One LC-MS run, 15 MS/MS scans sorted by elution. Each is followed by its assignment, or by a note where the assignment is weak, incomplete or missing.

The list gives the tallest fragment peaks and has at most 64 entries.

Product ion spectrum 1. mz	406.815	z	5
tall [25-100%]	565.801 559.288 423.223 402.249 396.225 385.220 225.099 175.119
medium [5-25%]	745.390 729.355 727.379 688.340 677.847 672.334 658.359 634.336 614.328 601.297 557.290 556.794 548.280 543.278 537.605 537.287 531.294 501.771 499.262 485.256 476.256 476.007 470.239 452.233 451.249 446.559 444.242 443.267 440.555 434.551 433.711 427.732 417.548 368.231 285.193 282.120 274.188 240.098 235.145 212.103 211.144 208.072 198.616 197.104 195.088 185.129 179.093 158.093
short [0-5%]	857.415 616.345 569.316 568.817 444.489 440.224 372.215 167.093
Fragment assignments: 175.119 -> y1 | 274.188 -> y2 | 402.249 -> y3 | 688.340 -> y6 | 451.249 -> y8²⁺ | 501.771 -> y9²⁺ | 537.287 -> y10²⁺ | 565.801 -> y11²⁺ | 634.336 -> y12²⁺ | 423.223 -> y12³⁺ | 677.847 -> y13²⁺ | 452.233 -> y13³⁺ | 727.379 -> y14²⁺ | 485.256 -> y14³⁺ | 158.093 -> y1-NH3 | 385.220 -> y3-NH3 | 499.262 -> y4-H2O | 556.794 -> y11-H2O²⁺ | 557.290 -> y11-NH3²⁺ | 240.098 -> b3-H2O | 396.225 -> b4-H2O | 198.616 -> b4-H2O²⁺ | 559.288 -> b5-H2O | 658.359 -> b6-H2O | 745.390 -> b7-H2O | 470.239 -> b9-H2O²⁺ | 167.093 -> internal HG-CO | 195.088 -> internal HG | 197.104 -> internal SH-CO | 225.099 -> internal SH | 282.120 -> internal SHG | 285.193 -> internal GAK(+28.03)
Plausible peptides:
1) EGAK(+28.03)YVSHGATGK(+28.03)GNDQVR [probable, 85%]
2) another sequence or form [outside chance, 15%]
Formula: C86H140N28O29
Stretches of unproven order: E1-Y5, G12-K13, G14-D16

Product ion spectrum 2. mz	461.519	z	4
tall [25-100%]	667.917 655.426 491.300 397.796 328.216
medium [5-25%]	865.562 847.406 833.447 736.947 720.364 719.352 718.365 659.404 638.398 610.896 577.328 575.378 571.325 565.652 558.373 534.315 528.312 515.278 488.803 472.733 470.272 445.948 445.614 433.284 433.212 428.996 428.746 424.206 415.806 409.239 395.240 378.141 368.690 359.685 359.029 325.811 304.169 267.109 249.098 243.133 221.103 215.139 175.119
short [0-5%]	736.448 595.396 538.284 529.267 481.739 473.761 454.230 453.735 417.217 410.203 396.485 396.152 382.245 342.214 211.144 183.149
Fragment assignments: 175.119 -> y1 | 558.373 -> y4 | 655.426 -> y5 | 328.216 -> y5²⁺ | 865.562 -> y7 | 433.284 -> y7²⁺ | 575.378 -> y9²⁺ | 610.896 -> y10²⁺ | 667.917 -> y11²⁺ | 445.614 -> y11³⁺ | 736.448 -> y12²⁺ | 491.300 -> y12³⁺ | 534.315 -> y13³⁺ | 577.328 -> y14³⁺ | 243.133 -> b2 | 538.284 -> b9²⁺ | 638.398 -> y5-NH3 | 488.803 -> y8-NH3²⁺ | 659.404 -> y11-NH3²⁺ | 215.139 -> a2 | 183.149 -> internal PL-CO | 211.144 -> internal PL | 249.098 -> internal EH-H2O | 267.109 -> internal EH | 342.214 -> internal NAK(+28.03) | 378.141 -> internal EEH-H2O | 382.245 -> internal K(+28.03)QP | 396.152 -> internal EEH | 470.272 -> internal NAK(+28.03)Q | 445.948 -> y11³⁺ isotope | 736.947 -> y12²⁺ isotope
Plausible peptides:
1) IEEHNAK(+28.03)QPLPQK(+28.03)VR [probable, 85%]
2) another sequence or form [outside chance, 15%]
Formula: C82H139N25O23
Stretches of unproven order: K7-Q8, Q12-V14

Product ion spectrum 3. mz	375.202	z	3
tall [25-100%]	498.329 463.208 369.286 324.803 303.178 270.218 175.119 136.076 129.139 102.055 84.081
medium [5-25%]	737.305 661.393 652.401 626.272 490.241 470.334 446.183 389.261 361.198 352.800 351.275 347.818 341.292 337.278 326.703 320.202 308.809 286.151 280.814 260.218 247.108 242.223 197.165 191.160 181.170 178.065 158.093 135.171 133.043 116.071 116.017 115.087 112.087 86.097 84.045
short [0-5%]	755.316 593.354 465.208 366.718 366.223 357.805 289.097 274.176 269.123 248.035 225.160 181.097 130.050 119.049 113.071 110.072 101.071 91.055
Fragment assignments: 175.119 -> y1 | 303.178 -> y2 | 463.208 -> y3 | 626.272 -> y4 | 755.316 -> y5 | 270.218 -> b2 | 369.286 -> b3 | 498.329 -> b4 | 661.393 -> b5 | 158.093 -> y1-NH3 | 286.151 -> y2-NH3 | 446.183 -> y3-NH3 | 737.305 -> y5-H2O | 351.275 -> b3-H2O | 129.139 -> a1 | 242.223 -> a2 | 341.292 -> a3 | 470.334 -> a4 | 289.097 -> internal C(+57.02)Q | 84.045 -> immonium E-H2O | 86.097 -> immonium L/I | 101.071 -> immonium Q | 102.055 -> immonium E | 112.087 -> immonium R-NH3 | 133.043 -> immonium C(cam) | 136.076 -> immonium Y
Plausible peptides:
1) K(+28.03)LVEYC(+57.02)QR [probable, 85%]
2) another sequence or form [outside chance, 15%]
Formula: C49H82N14O14S
Stretches of unproven order: K1-L2

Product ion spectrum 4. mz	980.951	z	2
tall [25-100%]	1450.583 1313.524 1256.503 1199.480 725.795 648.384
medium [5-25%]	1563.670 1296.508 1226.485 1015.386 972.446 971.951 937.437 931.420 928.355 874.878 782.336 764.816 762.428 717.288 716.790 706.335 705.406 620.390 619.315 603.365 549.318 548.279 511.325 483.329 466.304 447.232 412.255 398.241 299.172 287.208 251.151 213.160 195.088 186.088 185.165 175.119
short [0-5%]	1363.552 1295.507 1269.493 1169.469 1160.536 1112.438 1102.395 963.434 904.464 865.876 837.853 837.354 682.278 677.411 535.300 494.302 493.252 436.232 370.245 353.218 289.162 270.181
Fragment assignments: 175.119 -> y1 | 289.162 -> y2 | 447.232 -> y4 | 548.279 -> y5 | 619.315 -> y6 | 928.355 -> y8 | 1015.386 -> y9 | 1199.480 -> y11 | 1256.503 -> y12 | 1313.524 -> y13 | 1450.583 -> y14 | 725.795 -> y14²⁺ | 1563.670 -> y15 | 782.336 -> y15²⁺ | 874.878 -> y17²⁺ | 931.420 -> y18²⁺ | 213.160 -> b2 | 270.181 -> b3 | 398.241 -> b4 | 511.325 -> b5 | 648.384 -> b6 | 705.406 -> b7 | 762.428 -> b8 | 1295.507 -> y13-H2O | 1296.508 -> y13-NH3 | 716.790 -> y14-H2O²⁺ | 717.288 -> y14-NH3²⁺ | 837.354 -> y16-H2O²⁺ | 837.853 -> y16-NH3²⁺ | 865.876 -> y17-H2O²⁺ | 494.302 -> b5-NH3 | 185.165 -> a2 | 370.245 -> a4 | 483.329 -> a5 | 620.390 -> a6 | 677.411 -> a7 | 971.951 -> prec-H2O²⁺ | 972.446 -> prec-NH3²⁺ | 186.088 -> internal GQ | 195.088 -> internal HG | 251.151 -> internal LH | 299.172 -> internal LGQ | 412.255 -> internal LGQL | 436.232 -> internal GQLH
Plausible peptides:
1) VLGQLHGGPSSC(+119.00)SATGTNR [probable, 85%]
2) another sequence or form [outside chance, 15%]
Formula: C77H129N27O29S2
Stretches of unproven order: P9-S10, C12-S13, G16-T17

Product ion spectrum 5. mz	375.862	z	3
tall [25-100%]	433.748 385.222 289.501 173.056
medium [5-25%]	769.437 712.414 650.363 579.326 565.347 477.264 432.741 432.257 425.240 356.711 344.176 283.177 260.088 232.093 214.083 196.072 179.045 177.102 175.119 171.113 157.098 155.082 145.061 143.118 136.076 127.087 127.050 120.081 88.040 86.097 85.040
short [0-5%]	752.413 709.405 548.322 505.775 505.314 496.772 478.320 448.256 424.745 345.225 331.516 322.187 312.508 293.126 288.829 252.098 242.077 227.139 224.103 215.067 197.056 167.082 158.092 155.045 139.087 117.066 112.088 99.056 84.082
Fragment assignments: 175.119 -> y1 | 322.187 -> y2 | 565.347 -> y4 | 283.177 -> y4²⁺ | 712.414 -> y5 | 356.711 -> y5²⁺ | 769.437 -> y6 | 385.222 -> y6²⁺ | 433.748 -> y7²⁺ | 289.501 -> y7³⁺ | 477.264 -> y8²⁺ | 505.775 -> y9²⁺ | 173.056 -> b2 | 260.088 -> b3 | 158.092 -> y1-NH3 | 548.322 -> y4-NH3 | 752.413 -> y6-NH3 | 424.745 -> y7-H2O²⁺ | 425.240 -> y7-NH3²⁺ | 496.772 -> y9-H2O²⁺ | 155.045 -> b2-H2O | 242.077 -> b3-H2O | 88.040 -> a1 | 145.061 -> a2 | 232.093 -> a3 | 127.087 -> internal PG-CO | 155.082 -> internal PG | 448.256 -> internal GFSK(+28.03) | 112.088 -> immonium R-NH3 | 120.081 -> immonium F
Plausible peptides:
1) DGSPGFSK(+28.03)FR [probable, 90%]
Formula: C51H76N14O15
Stretches of unproven order: S7-K8

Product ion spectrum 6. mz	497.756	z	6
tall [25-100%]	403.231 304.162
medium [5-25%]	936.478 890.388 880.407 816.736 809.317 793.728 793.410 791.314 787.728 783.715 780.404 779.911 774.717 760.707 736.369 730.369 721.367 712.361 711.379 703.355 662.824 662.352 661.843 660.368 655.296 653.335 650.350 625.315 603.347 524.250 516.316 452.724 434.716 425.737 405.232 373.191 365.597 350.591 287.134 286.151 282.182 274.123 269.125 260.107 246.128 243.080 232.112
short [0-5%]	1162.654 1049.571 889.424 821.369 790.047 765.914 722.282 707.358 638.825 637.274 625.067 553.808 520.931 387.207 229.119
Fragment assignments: 304.162 -> y2 | 403.231 -> y3 | 516.316 -> y4 | 603.347 -> y5 | 660.368 -> y6 | 662.824 -> y11²⁺ | 712.361 -> y12²⁺ | 520.931 -> y13³⁺ | 260.107 -> b2 | 373.191 -> b3 | 553.808 -> b9²⁺ | 711.379 -> b12²⁺ | 779.911 -> b13²⁺ | 774.717 -> b19³⁺ | 793.728 -> b20³⁺ | 936.478 -> b24³⁺ | 286.151 -> y2-H2O | 287.134 -> y2-NH3 | 730.369 -> y7-NH3 | 889.424 -> y8-H2O | 703.355 -> y12-H2O²⁺ | 880.407 -> y15-NH3²⁺ | 232.112 -> a2 | 229.119 -> internal VE | 246.128 -> internal C(+57.02)L-CO | 274.123 -> internal C(+57.02)L | 387.207 -> internal C(+57.02)LL
Plausible peptides:
1) VC(+57.02)LLHEK(+28.03)TPVSEHVTK(+28.03)C(+57.02)C(+57.02)SGSLVER [favoured, 75%]
2) another sequence or form [outside chance, 25%]

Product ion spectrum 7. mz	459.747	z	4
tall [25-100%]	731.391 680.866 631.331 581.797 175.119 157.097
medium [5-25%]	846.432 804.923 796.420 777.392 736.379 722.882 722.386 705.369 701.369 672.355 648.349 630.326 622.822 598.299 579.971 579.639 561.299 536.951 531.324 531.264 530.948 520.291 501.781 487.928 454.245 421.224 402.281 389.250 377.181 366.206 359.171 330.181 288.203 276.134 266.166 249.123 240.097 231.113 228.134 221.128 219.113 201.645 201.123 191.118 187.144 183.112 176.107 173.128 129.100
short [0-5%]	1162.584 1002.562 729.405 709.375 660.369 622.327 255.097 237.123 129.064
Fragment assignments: 175.119 -> y1 | 402.281 -> y3 | 201.645 -> y3²⁺ | 531.324 -> y4 | 266.166 -> y4²⁺ | 660.369 -> y5 | 366.206 -> y6²⁺ | 846.432 -> y7 | 1002.562 -> y8 | 501.781 -> y8²⁺ | 1162.584 -> y9 | 581.797 -> y9²⁺ | 631.331 -> y10²⁺ | 421.224 -> y10³⁺ | 680.866 -> y11²⁺ | 454.245 -> y11³⁺ | 487.928 -> y12³⁺ | 804.923 -> y13²⁺ | 536.951 -> y13³⁺ | 579.639 -> y15³⁺ | 157.097 -> b2 | 228.134 -> b3 | 622.327 -> y10-H2O²⁺ | 622.822 -> y10-NH3²⁺ | 672.355 -> y11-NH3²⁺ | 722.386 -> y12-H2O²⁺ | 722.882 -> y12-NH3²⁺ | 129.100 -> a2 | 173.128 -> internal TV-CO | 183.112 -> internal TV-H2O | 191.118 -> internal AF-CO | 201.123 -> internal TV | 219.113 -> internal AF | 221.128 -> internal FT-CO | 231.113 -> internal FT-H2O | 249.123 -> internal FT | 276.134 -> internal GAF | 377.181 -> internal GAFT | 579.971 -> y15³⁺ isotope
Plausible peptides:
1) VGAFTVVC(+57.02)K(+28.03)DAEEAK(+28.03)R [probable, 90%]
Formula: C80H134N22O25S
Stretches of unproven order: A14-K15

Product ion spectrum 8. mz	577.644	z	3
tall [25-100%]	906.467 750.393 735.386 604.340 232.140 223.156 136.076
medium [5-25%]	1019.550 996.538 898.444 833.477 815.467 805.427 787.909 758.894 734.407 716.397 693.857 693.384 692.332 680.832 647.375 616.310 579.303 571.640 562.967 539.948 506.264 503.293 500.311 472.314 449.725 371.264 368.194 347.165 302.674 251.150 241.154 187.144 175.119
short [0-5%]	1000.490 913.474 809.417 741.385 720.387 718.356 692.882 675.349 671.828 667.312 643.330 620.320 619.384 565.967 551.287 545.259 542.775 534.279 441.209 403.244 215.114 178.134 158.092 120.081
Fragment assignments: 175.119 -> y1 | 232.140 -> y2 | 347.165 -> y3 | 503.293 -> y4 | 604.340 -> y5 | 302.674 -> y5²⁺ | 735.386 -> y6 | 368.194 -> y6²⁺ | 898.444 -> y7 | 449.725 -> y7²⁺ | 542.775 -> y9²⁺ | 616.310 -> y10²⁺ | 680.832 -> y11²⁺ | 758.894 -> y12²⁺ | 506.264 -> y12³⁺ | 809.417 -> y13²⁺ | 539.948 -> y13³⁺ | 371.264 -> b3 | 500.311 -> b4 | 647.375 -> b5 | 734.407 -> b6 | 833.477 -> b7 | 996.538 -> b8 | 692.882 -> b11²⁺ | 750.393 -> b12²⁺ | 158.092 -> y1-NH3 | 215.114 -> y2-NH3 | 718.356 -> y6-NH3 | 441.209 -> y7-NH3²⁺ | 671.828 -> y11-H2O²⁺ | 716.397 -> b6-H2O | 815.467 -> b7-H2O | 741.385 -> b12-H2O²⁺ | 187.144 -> a2 | 472.314 -> a4 | 619.384 -> a5 | 571.640 -> prec-H2O³⁺ | 120.081 -> immonium F | 136.076 -> immonium Y | 693.384 -> b11²⁺ isotope
Plausible peptides:
1) LTK(+28.03)EFSVYMTK(+28.03)DGR [probable, 90%]
Formula: C78H127N19O23S
Stretches of unproven order: none

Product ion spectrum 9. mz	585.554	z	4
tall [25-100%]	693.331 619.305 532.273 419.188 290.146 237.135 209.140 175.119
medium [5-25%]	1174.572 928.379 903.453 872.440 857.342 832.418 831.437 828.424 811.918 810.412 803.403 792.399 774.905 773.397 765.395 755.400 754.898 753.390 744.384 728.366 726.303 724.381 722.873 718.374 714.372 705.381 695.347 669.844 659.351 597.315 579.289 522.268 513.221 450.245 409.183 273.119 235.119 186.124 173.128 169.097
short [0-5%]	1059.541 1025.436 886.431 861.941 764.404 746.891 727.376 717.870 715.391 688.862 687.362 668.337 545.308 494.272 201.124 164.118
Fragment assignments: 175.119 -> y1 | 450.245 -> y3 | 597.315 -> y4 | 744.384 -> y5 | 872.440 -> y6 | 746.891 -> y11²⁺ | 861.941 -> y13²⁺ | 714.372 -> y17³⁺
Plausible peptides:
1) TPHPALTEAK(+28.03)HQQQFFQFR [outside chance, 35%]
2) another sequence or form [favoured, 65%]

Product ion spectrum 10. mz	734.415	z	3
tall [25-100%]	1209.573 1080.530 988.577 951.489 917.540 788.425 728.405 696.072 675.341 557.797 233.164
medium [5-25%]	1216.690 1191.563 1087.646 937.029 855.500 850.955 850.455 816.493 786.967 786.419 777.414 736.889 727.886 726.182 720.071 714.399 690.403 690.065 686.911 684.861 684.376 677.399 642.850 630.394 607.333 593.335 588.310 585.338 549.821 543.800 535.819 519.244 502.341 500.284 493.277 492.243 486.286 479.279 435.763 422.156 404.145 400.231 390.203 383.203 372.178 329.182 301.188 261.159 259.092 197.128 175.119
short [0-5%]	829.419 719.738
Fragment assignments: 175.119 -> y1 | 630.394 -> y5 | 816.493 -> y7 | 917.540 -> y8 | 988.577 -> y9 | 1087.646 -> y10 | 1216.690 -> y11 | 686.911 -> y12²⁺ | 786.967 -> y14²⁺ | 855.500 -> y15²⁺ | 937.029 -> y16²⁺ | 696.072 -> y18³⁺ | 329.182 -> b3 | 492.243 -> b4 | 829.419 -> b7 | 493.277 -> b8²⁺ | 557.797 -> b9²⁺ | 607.333 -> b10²⁺ | 642.850 -> b11²⁺ | 736.889 -> b13²⁺ | 786.419 -> b14²⁺ | 850.455 -> b15²⁺ | 535.819 -> y10-NH3²⁺ | 684.376 -> b12-H2O²⁺ | 684.861 -> b12-NH3²⁺ | 727.886 -> b13-H2O²⁺ | 777.414 -> b14-H2O²⁺ | 301.188 -> a3 | 728.405 -> prec-H2O³⁺ | 850.955 -> b15²⁺ isotope
Plausible peptides:
1) DGK(+28.03)YHSIK(+28.03)EVATSVQLTLR [probable, 85%]
2) another sequence or form [outside chance, 15%]
Formula: C98H165N27O30
Stretches of unproven order: G2-K3, S6-I7, L16-L18

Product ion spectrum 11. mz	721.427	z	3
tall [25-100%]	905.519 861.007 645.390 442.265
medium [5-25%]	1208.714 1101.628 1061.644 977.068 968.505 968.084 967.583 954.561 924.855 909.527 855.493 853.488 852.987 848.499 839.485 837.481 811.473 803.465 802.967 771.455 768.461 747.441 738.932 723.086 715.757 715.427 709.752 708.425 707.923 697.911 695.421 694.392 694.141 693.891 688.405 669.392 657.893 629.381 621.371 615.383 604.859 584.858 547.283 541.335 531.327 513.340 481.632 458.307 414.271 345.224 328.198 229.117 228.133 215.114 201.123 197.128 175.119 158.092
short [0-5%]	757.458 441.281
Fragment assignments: 175.119 -> y1 | 345.224 -> y3 | 458.307 -> y4 | 621.371 -> y5 | 848.499 -> y7 | 905.519 -> y8 | 1061.644 -> y9 | 531.327 -> y9²⁺ | 1208.714 -> y10 | 604.859 -> y10²⁺ | 697.911 -> y12²⁺ | 747.441 -> y13²⁺ | 811.473 -> y14²⁺ | 861.007 -> y15²⁺ | 967.583 -> y17²⁺ | 645.390 -> y17³⁺ | 688.405 -> y18³⁺ | 229.117 -> b2 | 442.265 -> b4 | 541.335 -> b5 | 669.392 -> b6 | 768.461 -> b7 | 855.493 -> b8 | 954.561 -> b9 | 1101.628 -> b10 | 629.381 -> b11²⁺ | 657.893 -> b12²⁺ | 771.455 -> b14²⁺ | 852.987 -> b15²⁺ | 909.527 -> b16²⁺ | 158.092 -> y1-NH3 | 215.114 -> y2-NH3 | 328.198 -> y3-NH3 | 441.281 -> y4-NH3 | 738.932 -> y13-NH3²⁺ | 802.967 -> y14-NH3²⁺ | 837.481 -> b8-H2O | 201.123 -> a2 | 414.271 -> a4 | 513.340 -> a5 | 715.427 -> prec-H2O³⁺ | 715.757 -> prec-NH3³⁺ | 228.133 -> internal VQ | 803.465 -> y14-NH3²⁺ isotope | 853.488 -> b15²⁺ isotope | 968.084 -> y17²⁺ isotope
Plausible peptides:
1) VEGK(+28.03)VQVSVFK(+28.03)GQVYILGR [probable, 90%]
Formula: C101H168N26O26
Stretches of unproven order: G3-K4, Q13-V14, L17-G18

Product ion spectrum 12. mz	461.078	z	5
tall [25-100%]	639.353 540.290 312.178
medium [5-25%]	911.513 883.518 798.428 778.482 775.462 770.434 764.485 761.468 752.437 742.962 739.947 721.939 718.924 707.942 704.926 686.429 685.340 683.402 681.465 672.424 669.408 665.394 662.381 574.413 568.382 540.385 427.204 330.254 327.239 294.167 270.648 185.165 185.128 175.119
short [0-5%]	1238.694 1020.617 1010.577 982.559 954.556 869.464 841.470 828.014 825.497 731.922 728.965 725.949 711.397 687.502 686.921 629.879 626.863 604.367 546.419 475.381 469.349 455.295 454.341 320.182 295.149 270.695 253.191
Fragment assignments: 175.119 -> y1 | 312.178 -> y2 | 427.204 -> y3 | 540.290 -> y4 | 270.648 -> y4²⁺ | 639.353 -> y5 | 320.182 -> y5²⁺ | 752.437 -> y6 | 731.922 -> y13²⁺ | 185.128 -> b2 | 454.341 -> b4 | 568.382 -> b5 | 681.465 -> b6 | 718.924 -> b14²⁺ | 775.462 -> b15²⁺ | 294.167 -> y2-H2O | 295.149 -> y2-NH3 | 604.367 -> b11-H2O²⁺ | 540.385 -> a5 | 455.295 -> internal ALK(+28.03)N
Plausible peptides:
1) LALK(+28.03)NIASMVRPGGLLVIDHR [probable, 85%]
2) another sequence or form [outside chance, 15%]
Formula: C103H181N31O26S
Stretches of unproven order: L1-A2, L3-K4, A7-S8, M9-G14

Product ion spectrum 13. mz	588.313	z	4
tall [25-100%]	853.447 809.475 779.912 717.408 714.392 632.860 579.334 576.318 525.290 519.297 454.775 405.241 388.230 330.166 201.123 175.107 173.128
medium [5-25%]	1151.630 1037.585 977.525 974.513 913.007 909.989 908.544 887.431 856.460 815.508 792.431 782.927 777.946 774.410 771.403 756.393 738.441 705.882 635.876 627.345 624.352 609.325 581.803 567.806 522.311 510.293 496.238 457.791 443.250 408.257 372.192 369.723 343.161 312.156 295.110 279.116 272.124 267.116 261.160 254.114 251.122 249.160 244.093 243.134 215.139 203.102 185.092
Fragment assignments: 388.230 -> y4 | 525.290 -> y5 | 738.441 -> y7 | 369.723 -> y7²⁺ | 809.475 -> y8 | 405.241 -> y8²⁺ | 908.544 -> y9 | 454.775 -> y9²⁺ | 1037.585 -> y10 | 519.297 -> y10²⁺ | 1151.630 -> y11 | 576.318 -> y11²⁺ | 632.860 -> y12²⁺ | 714.392 -> y13²⁺ | 779.912 -> y14²⁺ | 853.447 -> y15²⁺ | 909.989 -> y16²⁺ | 974.513 -> y17²⁺ | 203.102 -> b2 | 510.293 -> y10-H2O²⁺ | 567.806 -> y11-NH3²⁺ | 624.352 -> y12-NH3²⁺ | 705.882 -> y13-NH3²⁺ | 771.403 -> y14-NH3²⁺ | 185.092 -> b2-H2O | 272.124 -> b3-H2O | 774.410 -> b7-H2O | 175.107 -> a2 | 173.128 -> internal SL-CO | 201.123 -> internal SL | 215.139 -> internal LE-CO | 243.134 -> internal LE | 244.093 -> internal NE | 251.122 -> internal FM-CO | 261.160 -> internal LF | 267.116 -> internal MY-CO | 279.116 -> internal FM | 295.110 -> internal MY | 312.156 -> internal SLE-H2O | 330.166 -> internal SLE | 343.161 -> internal NEV | 443.250 -> internal SLEL
Plausible peptides:
1) TTSLELFMYLNEVAGK(+28.03)HGVGR [probable, 90%]
Formula: C105H168N28O31S
Stretches of unproven order: S3-L4, G15-K16, G18-R21

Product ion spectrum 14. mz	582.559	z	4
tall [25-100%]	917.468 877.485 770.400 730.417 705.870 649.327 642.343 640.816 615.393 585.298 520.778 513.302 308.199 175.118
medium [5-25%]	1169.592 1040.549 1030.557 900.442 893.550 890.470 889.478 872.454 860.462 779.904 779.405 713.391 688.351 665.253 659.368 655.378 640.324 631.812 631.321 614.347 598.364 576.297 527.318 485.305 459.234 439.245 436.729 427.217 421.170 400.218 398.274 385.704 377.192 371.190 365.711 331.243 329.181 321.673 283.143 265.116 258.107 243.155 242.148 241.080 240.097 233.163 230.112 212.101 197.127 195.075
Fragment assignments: 175.118 -> y1 | 331.243 -> y2 | 615.393 -> y5 | 308.199 -> y5²⁺ | 730.417 -> y6 | 365.711 -> y6²⁺ | 877.485 -> y7 | 439.245 -> y7²⁺ | 1040.549 -> y8 | 520.778 -> y8²⁺ | 1169.592 -> y9 | 585.298 -> y9²⁺ | 649.327 -> y10²⁺ | 705.870 -> y11²⁺ | 779.405 -> y12²⁺ | 329.181 -> b3 | 400.218 -> b4 | 513.302 -> b5 | 642.343 -> b6 | 321.673 -> b6²⁺ | 770.400 -> b7 | 385.704 -> b7²⁺ | 917.468 -> b8 | 459.234 -> b8²⁺ | 1030.557 -> b9 | 598.364 -> y5-NH3 | 713.391 -> y6-NH3 | 860.462 -> y7-NH3 | 576.297 -> y9-H2O²⁺ | 640.324 -> y10-H2O²⁺ | 640.816 -> y10-NH3²⁺ | 377.192 -> b7-NH3²⁺ | 900.442 -> b8-NH3 | 485.305 -> a5 | 614.347 -> a6 | 889.478 -> a8 | 230.112 -> internal EQ-CO | 240.097 -> internal EQ-H2O | 242.148 -> internal LQ | 258.107 -> internal EQ | 371.190 -> internal LEQ | 398.274 -> internal GK(+28.03)AL | 421.170 -> internal QEY | 779.904 -> y12²⁺ isotope
Plausible peptides:
1) DGK(+28.03)ALEQFLQEYFDGNLK(+28.03)R [probable, 85%]
2) another sequence or form [outside chance, 15%]
Formula: C106H163N27O32
Stretches of unproven order: D1-K3, G15-L17

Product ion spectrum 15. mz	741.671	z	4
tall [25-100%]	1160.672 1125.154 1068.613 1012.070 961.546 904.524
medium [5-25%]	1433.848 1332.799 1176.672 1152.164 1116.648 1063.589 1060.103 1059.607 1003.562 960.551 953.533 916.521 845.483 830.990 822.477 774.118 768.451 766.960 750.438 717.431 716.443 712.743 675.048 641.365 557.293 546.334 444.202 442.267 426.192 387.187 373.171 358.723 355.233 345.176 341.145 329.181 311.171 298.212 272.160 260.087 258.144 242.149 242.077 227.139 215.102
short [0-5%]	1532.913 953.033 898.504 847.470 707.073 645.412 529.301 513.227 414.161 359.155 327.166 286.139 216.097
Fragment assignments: 546.334 -> y4 | 716.443 -> y6 | 358.723 -> y6²⁺ | 845.483 -> y7 | 916.521 -> y8 | 1063.589 -> y9 | 1176.672 -> y10 | 1332.799 -> y11 | 1433.848 -> y12 | 717.431 -> y12²⁺ | 1532.913 -> y13 | 766.960 -> y13²⁺ | 830.990 -> y14²⁺ | 904.524 -> y15²⁺ | 961.546 -> y16²⁺ | 641.365 -> y16³⁺ | 1012.070 -> y17²⁺ | 675.048 -> y17³⁺ | 1068.613 -> y18²⁺ | 712.743 -> y18³⁺ | 1125.154 -> y19²⁺ | 750.438 -> y19³⁺ | 1160.672 -> y20²⁺ | 774.118 -> y20³⁺ | 272.160 -> b3 | 387.187 -> b4 | 898.504 -> y8-H2O | 822.477 -> y14-NH3²⁺ | 953.033 -> y16-NH3²⁺ | 1003.562 -> y17-NH3²⁺ | 1059.607 -> y18-H2O²⁺ | 1116.648 -> y19-NH3²⁺ | 1152.164 -> y20-NH3²⁺ | 513.227 -> b6-H2O | 215.102 -> internal VD | 216.097 -> internal TN | 242.077 -> internal DSG-H2O | 242.149 -> internal GIA | 258.144 -> internal SGI | 260.087 -> internal DSG | 286.139 -> internal AVD | 298.212 -> internal IAL | 311.171 -> internal LTN-H2O | 329.181 -> internal LTN | 355.233 -> internal GIAL | 359.155 -> internal VDSG | 373.171 -> internal AVDS | 442.267 -> internal LLTN | 953.533 -> y16-NH3²⁺ isotope | 1060.103 -> y18-H2O²⁺ isotope
Plausible peptides:
1) TAVDSGIALLTNFQVTK(+28.03)LFAEAVQK(+28.03)SR [probable, 90%]
Formula: C134H223N35O40
Stretches of unproven order: T1-V3, S5-I7, A22-V23, Q24-R27

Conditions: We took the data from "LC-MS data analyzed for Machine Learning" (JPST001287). In terms of species, the sample is from Mus musculus. Recorded for this sample: strain: C57BL/6; material: liver; health: healthy adult male; extract: tryptic and Lys-C peptides; mix: light and heavy dimethyl-labelled liver digest 1:1. Proteolysis was carried out with trypsin. MS used: Q Exactive.